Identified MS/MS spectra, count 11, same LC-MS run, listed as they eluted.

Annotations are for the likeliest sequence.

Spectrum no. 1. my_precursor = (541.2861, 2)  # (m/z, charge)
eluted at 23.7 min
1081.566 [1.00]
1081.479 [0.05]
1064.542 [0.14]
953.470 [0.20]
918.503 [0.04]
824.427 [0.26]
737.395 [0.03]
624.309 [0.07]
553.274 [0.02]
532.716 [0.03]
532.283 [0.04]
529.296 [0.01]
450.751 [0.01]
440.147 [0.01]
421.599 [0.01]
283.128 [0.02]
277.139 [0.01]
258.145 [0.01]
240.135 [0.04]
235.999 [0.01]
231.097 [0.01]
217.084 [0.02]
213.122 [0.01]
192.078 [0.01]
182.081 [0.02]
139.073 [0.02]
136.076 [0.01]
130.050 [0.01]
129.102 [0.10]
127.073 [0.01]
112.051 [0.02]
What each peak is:
182.081,y1+ +Y
553.274,y4+ +QRS
277.139,y4++
624.309,y5+ +A
737.395,y6+ +I
824.427,y7+ +S
953.470,y8+ +E
258.145,b2+ +KE
529.296,b5+ +SIA
450.751,b8++ +QRS
240.135,b2-H2O+
532.283,precursor-H2O++
1081.566,precursor+
136.076,Y immonium
Potential peptides:
1. KESIAQRSY, near certain
Molecular formula: C46H76N14O16
Calculated monoisotopic mass: 1080.5564 Da
Precursor mass error: +1.2 ppm
From protein: Dolichyl-phosphate beta-glucosyltransferase (ALG5, Q9Y673)
Order not fixed by the main ion series: Q6-S8

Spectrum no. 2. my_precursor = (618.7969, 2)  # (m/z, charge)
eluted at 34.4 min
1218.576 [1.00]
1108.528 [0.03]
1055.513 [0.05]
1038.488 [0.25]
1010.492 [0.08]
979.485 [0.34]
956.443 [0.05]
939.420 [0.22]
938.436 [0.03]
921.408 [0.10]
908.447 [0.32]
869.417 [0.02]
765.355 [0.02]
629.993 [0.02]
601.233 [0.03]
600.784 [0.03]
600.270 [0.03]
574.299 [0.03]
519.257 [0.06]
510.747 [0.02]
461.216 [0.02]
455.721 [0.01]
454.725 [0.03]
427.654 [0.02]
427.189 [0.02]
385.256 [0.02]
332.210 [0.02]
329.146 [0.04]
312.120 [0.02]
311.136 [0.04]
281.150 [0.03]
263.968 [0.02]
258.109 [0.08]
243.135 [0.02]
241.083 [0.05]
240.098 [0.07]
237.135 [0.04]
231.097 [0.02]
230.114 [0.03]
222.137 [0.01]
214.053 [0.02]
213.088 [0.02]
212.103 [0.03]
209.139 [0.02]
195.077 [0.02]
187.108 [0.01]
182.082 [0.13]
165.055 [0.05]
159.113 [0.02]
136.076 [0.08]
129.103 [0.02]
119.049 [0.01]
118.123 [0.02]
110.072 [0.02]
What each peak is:
182.082,y1+ +Y
281.150,y2+ +V
908.447,y8+
454.725,y8++
979.485,y9+ +A
1108.528,y10+ +E
258.109,b2+ +QE
329.146,b3+ +A
869.417,b8+
956.443,b9+ +S
1055.513,b10+ +V
240.098,b2-H2O+
241.083,b2-NH3+
311.136,b3-H2O+
312.120,b3-NH3+
765.355,b7-NH3+
938.436,b9-H2O+
939.420,b9-NH3+
1038.488,b10-NH3+
519.257,b10-H2O++
230.114,a2+
159.113,int SV-CO
187.108,int SV
136.076,Y immonium
Potential peptides:
1. QEAPERASSVY, near certain
Molecular formula: C52H81N15O20
Calculated monoisotopic mass: 1235.5782 Da
Precursor mass error: +0.8 ppm
From protein: C-C chemokine receptor type 5 (CCR5, P51681)
Order not fixed by the main ion series: P4-S8

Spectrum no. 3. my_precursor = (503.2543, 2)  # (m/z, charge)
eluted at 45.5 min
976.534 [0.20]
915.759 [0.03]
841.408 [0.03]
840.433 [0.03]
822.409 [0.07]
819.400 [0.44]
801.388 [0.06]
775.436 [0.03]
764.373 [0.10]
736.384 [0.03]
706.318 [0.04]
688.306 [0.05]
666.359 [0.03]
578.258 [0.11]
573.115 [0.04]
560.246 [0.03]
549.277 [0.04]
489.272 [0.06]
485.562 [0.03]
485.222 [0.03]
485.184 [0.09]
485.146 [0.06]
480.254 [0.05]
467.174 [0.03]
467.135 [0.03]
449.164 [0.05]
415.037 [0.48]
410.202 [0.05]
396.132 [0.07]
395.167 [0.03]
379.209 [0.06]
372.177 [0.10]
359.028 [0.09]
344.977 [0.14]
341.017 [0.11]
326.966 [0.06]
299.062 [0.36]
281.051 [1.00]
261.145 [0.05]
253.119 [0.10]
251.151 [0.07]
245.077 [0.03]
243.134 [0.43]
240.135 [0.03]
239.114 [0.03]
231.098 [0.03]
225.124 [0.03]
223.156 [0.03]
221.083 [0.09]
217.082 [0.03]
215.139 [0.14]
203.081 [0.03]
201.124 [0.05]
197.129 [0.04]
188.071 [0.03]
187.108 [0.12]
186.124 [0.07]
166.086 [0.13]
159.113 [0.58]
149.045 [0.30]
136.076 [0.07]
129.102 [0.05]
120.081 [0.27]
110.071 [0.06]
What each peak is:
166.086,y1+ +F
253.119,y2+ +S
578.258,y5+ +HTS
706.318,y6+ +Q
819.400,y7+ +I
410.202,y7++
187.108,b2+ +SV
666.359,b6+
560.246,y5-H2O+
688.306,y6-H2O+
801.388,y7-H2O+
822.409,b8-H2O+
159.113,a2+
379.209,int IQH
480.254,int IQHT
110.071,H immonium
120.081,F immonium
Potential peptides:
1. SVIQHTSSF, near certain
Molecular formula: C44H68N12O15
Calculated monoisotopic mass: 1004.4927 Da
Precursor mass error: +1.3 ppm
From protein: Transcription factor HIVEP3 (HIVEP3, Q5T1R4)
Order not fixed by the main ion series: S1-V2, H5-T6

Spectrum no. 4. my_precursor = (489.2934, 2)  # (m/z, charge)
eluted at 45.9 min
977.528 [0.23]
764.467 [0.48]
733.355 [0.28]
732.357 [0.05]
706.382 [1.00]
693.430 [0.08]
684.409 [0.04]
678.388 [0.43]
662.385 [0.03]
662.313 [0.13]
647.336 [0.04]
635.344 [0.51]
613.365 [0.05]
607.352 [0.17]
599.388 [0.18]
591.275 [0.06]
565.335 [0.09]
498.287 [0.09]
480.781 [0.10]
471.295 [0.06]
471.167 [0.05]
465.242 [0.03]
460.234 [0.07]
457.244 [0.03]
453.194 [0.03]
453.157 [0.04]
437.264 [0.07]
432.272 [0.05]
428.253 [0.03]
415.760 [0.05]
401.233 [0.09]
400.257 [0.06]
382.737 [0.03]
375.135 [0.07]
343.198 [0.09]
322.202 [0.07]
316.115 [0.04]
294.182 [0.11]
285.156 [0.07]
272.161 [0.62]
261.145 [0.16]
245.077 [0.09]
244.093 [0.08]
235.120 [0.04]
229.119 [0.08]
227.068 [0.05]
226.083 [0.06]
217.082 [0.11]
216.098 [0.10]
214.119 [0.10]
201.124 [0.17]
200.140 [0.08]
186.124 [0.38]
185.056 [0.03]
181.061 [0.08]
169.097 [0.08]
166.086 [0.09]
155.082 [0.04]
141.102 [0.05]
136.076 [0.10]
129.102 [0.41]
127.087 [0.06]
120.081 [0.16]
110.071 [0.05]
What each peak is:
166.086,y1+ +F
294.182,y2+ +K
565.335,y5+ +SIA
693.430,y6+ +K
764.467,y7+ +A
382.737,y7++
432.272,y8++ +V
214.119,b2+ +NV
285.156,b3+ +A
613.365,b6+ +KSI
684.409,b7+ +A
186.124,a2+
480.781,precursor-NH3++
400.257,int AKSI
120.081,F immonium
Potential peptides:
1. NVAKSIAKF, near certain
Molecular formula: C45H76N12O12
Calculated monoisotopic mass: 976.5706 Da
Precursor mass error: +1.7 ppm
From protein: FAST kinase domain-containing protein 1, mitochondrial (FASTKD1, Q53R41)
Order not fixed by the main ion series: S5-I6
Looks chimeric with: RMLPHAPGV (2+, m/z 489.27): y3+ 272.161, y4+ 343.198, b3+ 401.233, b4+ 498.287, b5+ 635.344, b6+ 706.382

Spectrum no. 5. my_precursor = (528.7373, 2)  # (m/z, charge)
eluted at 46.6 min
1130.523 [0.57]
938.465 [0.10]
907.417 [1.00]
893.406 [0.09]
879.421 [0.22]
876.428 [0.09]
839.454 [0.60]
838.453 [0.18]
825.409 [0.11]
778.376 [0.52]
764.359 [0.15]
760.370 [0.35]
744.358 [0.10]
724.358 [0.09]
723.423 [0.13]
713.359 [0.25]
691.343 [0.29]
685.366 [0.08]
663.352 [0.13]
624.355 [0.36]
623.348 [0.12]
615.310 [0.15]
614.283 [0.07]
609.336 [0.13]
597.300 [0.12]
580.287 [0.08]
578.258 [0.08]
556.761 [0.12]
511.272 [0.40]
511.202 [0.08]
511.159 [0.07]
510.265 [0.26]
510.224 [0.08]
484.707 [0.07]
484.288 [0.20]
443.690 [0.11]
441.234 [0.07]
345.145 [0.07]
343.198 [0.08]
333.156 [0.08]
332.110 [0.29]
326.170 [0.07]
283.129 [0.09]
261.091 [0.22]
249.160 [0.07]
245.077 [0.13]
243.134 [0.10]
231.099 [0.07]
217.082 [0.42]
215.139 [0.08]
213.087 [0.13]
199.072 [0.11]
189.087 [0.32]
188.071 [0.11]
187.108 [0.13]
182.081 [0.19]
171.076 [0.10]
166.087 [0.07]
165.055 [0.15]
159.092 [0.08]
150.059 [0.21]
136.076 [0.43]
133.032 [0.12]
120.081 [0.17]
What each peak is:
150.059,y1+ +M
764.359,y6+
893.406,y7+ +E
578.258,b4+
691.343,b5+ +L
778.376,b6+ +S
907.417,b7+ +E
261.091,y2-H2O+
760.370,b6-H2O+
663.352,a5+
879.421,a7+
136.076,Y immonium
Potential peptides:
1. YERELSEM, near certain
Molecular formula: C44H69N11O17S
Calculated monoisotopic mass: 1055.4594 Da
Precursor mass error: +0.6 ppm
From protein: Nucleolar transcription factor 1 (UBTF, P17480)
Order not fixed by the main ion series: R3-E4

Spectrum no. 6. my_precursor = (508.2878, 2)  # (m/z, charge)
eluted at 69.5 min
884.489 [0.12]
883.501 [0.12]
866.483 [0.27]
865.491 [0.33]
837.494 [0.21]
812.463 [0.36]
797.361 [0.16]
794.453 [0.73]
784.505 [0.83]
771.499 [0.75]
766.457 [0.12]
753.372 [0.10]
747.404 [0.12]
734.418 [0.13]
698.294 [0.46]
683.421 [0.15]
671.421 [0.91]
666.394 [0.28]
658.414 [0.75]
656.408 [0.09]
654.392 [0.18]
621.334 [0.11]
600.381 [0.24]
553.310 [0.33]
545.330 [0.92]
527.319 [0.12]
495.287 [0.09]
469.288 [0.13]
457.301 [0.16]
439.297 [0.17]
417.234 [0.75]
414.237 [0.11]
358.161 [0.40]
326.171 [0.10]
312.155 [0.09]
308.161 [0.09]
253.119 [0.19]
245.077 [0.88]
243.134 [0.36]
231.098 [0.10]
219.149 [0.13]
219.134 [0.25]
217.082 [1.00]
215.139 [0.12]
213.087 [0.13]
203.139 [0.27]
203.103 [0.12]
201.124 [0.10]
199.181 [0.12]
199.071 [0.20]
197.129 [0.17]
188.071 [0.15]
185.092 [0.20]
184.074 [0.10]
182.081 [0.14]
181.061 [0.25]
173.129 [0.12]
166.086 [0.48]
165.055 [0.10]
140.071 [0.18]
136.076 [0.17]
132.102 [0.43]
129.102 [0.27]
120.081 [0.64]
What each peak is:
132.102,y1+ +L
219.134,y2+ +S
417.234,y4+ +PT
545.330,y5+ +K
658.414,y6+ +I
771.499,y7+ +L
245.077,b2+ +DE
358.161,b3+ +L
201.124,y2-H2O+
527.319,y5-H2O+
217.082,a2+
414.237,int KPTS
Potential peptides:
1. DELIKPTSL, near certain
Molecular formula: C45H78N10O16
Calculated monoisotopic mass: 1014.5597 Da
Precursor mass error: +1.3 ppm
From protein: E3 SUMO-protein ligase PIAS1 (PIAS1, O75925)
Order not fixed by the main ion series: D1-E2, P6-T7
Looks chimeric with: ETIARLQAL (2+, m/z 507.80): y2+ 203.139, b2+ 231.098, y5+ 600.381, y6+ 671.421, y7+ 784.505, b7+ 812.463, b8+ 883.501

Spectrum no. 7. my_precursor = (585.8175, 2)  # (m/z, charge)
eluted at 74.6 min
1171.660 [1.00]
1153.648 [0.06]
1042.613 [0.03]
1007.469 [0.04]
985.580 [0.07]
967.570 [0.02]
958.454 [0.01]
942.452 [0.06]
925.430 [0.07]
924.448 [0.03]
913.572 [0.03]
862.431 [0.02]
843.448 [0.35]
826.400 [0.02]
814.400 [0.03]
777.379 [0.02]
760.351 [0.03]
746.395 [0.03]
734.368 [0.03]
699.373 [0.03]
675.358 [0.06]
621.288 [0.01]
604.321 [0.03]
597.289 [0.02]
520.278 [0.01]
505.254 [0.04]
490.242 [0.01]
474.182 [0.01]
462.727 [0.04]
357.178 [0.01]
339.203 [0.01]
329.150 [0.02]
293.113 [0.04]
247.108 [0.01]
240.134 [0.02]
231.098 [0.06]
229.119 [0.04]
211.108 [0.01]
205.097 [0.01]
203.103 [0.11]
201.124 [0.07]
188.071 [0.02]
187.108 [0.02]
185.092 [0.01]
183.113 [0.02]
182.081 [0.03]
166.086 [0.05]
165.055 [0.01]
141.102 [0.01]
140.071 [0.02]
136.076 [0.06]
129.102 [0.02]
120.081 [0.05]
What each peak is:
205.097,y1+ +W
505.254,y4+ +SGR
604.321,y5+ +V
675.358,y6+ +A
746.395,y7+ +A
843.448,y8+ +P
229.119,b2+ +EV
211.108,b2-H2O+
201.124,a2+
240.134,int PAA
339.203,int VPAA
Potential peptides:
1. EVVPAAVSGRW, near certain
Molecular formula: C53H83N15O15
Calculated monoisotopic mass: 1169.6193 Da
Precursor mass error: +1.0 ppm
From protein: Metal transporter CNNM3 (CNNM3, Q8NE01)
Order not fixed by the main ion series: E1-V2, S8-R10

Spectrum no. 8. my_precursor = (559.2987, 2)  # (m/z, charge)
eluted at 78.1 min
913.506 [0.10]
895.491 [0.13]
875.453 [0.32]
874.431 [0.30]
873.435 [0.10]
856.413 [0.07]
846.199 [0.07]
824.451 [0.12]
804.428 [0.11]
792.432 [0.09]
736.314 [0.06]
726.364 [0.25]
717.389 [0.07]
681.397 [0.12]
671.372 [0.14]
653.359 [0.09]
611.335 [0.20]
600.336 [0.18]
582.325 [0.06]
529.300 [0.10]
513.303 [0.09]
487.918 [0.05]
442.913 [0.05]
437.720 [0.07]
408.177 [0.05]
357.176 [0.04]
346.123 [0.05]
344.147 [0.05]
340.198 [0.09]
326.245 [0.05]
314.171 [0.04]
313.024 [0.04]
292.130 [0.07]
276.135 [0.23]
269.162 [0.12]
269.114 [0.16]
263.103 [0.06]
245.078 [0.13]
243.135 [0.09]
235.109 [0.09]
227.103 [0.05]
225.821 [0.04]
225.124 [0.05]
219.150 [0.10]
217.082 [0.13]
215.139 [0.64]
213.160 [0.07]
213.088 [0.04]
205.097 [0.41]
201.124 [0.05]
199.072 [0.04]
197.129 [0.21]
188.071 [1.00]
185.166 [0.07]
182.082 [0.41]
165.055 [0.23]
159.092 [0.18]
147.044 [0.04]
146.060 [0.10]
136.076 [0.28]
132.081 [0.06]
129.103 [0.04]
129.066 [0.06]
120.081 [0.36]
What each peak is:
205.097,y1+ +W
276.135,y2+ +A
717.389,y6+
804.428,y7+ +S
875.453,y8+ +A
243.135,b2+ +EL
314.171,b3+ +A
529.300,b5+ +SK
913.506,b9+
225.124,b2-H2O+
824.451,b8-H2O+
895.491,b9-H2O+
215.139,a2+
159.092,W immonium
Potential peptides:
1. ELASKELAAW, near certain
Molecular formula: C51H80N12O16
Calculated monoisotopic mass: 1116.5815 Da
Precursor mass error: +1.2 ppm
From protein: PHD finger protein 3 (PHF3, Q92576)
Order not fixed by the main ion series: E1-L2, E6-A8

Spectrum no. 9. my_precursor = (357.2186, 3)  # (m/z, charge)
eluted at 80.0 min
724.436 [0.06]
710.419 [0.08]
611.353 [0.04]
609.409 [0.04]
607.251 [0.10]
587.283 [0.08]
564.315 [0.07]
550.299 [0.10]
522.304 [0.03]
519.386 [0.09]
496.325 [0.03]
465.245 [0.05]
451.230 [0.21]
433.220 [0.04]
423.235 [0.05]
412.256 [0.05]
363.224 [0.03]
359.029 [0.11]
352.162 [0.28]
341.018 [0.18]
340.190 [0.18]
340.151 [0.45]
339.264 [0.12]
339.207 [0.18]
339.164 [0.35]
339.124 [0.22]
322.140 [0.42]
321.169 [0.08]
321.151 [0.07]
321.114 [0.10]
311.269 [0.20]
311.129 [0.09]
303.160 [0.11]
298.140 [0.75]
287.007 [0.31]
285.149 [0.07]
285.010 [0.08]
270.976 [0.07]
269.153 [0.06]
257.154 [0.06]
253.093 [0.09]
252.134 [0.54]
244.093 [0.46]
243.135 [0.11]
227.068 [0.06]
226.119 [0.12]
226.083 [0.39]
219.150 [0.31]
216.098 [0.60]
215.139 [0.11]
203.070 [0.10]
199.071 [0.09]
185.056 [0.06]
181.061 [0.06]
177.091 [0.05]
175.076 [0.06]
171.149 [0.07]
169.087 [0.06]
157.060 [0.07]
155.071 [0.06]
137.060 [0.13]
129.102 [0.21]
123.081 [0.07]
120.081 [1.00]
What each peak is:
609.409,y5+
724.436,y6+ +D
412.256,y7++ +V
219.150,a2+
120.081,F immonium
Potential peptides:
1. FVVDHVIKI, very likely
Molecular formula: C52H84N12O12
Calculated monoisotopic mass: 1068.6332 Da
Precursor mass error: +0.8 ppm
From protein: Ubiquitin carboxyl-terminal hydrolase 48 (USP48, Q86UV5)
Order not fixed by the main ion series: F1-V2, H5-I9

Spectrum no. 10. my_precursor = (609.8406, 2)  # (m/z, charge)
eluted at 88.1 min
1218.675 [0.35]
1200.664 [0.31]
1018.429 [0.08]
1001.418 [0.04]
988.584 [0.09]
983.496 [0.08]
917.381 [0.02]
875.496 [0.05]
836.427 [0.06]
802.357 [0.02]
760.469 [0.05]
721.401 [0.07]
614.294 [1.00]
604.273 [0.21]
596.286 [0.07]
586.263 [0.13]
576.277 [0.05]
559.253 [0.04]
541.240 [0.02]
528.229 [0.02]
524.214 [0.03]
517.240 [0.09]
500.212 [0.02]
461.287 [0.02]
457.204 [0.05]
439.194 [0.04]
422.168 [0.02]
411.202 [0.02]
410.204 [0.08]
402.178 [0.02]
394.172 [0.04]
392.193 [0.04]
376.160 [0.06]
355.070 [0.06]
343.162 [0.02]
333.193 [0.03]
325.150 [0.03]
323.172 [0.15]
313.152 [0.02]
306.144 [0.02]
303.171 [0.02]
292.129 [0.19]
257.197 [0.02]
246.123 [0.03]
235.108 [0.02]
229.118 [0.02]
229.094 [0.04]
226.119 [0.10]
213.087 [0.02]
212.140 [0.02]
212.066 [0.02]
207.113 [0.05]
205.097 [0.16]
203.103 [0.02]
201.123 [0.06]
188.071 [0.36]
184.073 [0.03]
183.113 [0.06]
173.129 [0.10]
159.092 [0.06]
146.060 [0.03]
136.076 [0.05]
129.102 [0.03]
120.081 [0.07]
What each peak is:
205.097,y1+ +W
333.193,y2+ +K
461.287,y3+ +K
760.469,y6+ +SVL
875.496,y7+ +D
988.584,y8+ +L
213.087,b2-H2O+
528.229,b5-H2O+
203.103,a2+
1218.675,precursor+
159.092,W immonium
Potential peptides:
1. ETLDSVLKKW, very likely
Molecular formula: C56H91N13O17
Calculated monoisotopic mass: 1217.6656 Da
Precursor mass error: +0.9 ppm
Order not fixed by the main ion series: E1-T2, S5-L7
Looks chimeric with: EVNNFPPQSW (2+, m/z 609.28): b2+ 229.118, y2+ 292.129, b3+ 343.162, b4+ 457.204, y4+ 517.240, b5+ 604.273, y5+ 614.294

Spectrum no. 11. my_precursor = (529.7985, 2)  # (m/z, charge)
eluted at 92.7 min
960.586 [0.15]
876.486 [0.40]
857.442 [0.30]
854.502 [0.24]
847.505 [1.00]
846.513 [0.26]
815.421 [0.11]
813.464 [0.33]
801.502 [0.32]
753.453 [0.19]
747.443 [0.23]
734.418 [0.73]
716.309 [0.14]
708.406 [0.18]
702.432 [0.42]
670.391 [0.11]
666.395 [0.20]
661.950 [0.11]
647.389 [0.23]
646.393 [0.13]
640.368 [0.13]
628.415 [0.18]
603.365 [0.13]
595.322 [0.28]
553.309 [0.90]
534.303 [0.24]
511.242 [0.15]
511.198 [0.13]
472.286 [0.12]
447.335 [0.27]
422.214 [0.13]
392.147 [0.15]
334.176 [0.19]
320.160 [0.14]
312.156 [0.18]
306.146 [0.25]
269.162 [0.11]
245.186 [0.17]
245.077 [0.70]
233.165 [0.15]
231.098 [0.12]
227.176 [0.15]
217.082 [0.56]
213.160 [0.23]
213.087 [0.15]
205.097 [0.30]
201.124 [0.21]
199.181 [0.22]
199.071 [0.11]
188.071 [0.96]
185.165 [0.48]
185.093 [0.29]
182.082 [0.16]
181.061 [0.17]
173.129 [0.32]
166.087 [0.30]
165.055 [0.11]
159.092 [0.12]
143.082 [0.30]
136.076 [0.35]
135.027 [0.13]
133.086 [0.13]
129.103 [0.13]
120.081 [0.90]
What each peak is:
205.097,y1+ +W
306.146,y2+ +T
646.393,y5+ +KVL
747.443,y6+ +T
846.513,y7+ +V
472.286,y8++ +P
213.087,b2+ +DP
312.156,b3+ +V
640.368,b6+ +TKV
753.453,b7+ +L
854.502,b8+ +T
185.093,a2+
159.092,W immonium
Potential peptides:
1. DPVTKVLTW, very likely
Molecular formula: C50H79N11O14
Calculated monoisotopic mass: 1057.5808 Da
Precursor mass error: +1.6 ppm
From protein: AP-3 complex subunit mu-1 (AP3M1, Q9Y2T2)
Order not fixed by the main ion series: K5-V6
Looks chimeric with: EEVVRLPAF (2+, m/z 530.29): y1+ 166.087, y3+ 334.176, y5+ 603.365, y6+ 702.432, y7+ 801.502

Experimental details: The sample is from Homo sapiens. Conditions of this sample: material: primary tumor tissue (large intestine); clinical group: colorectal adenocarcinoma; extract: HLA class I peptides (W6/32 immunoprecipitation). No digest: the peptides were measured without adding a protease. Acquisition was done on Orbitrap Ascend.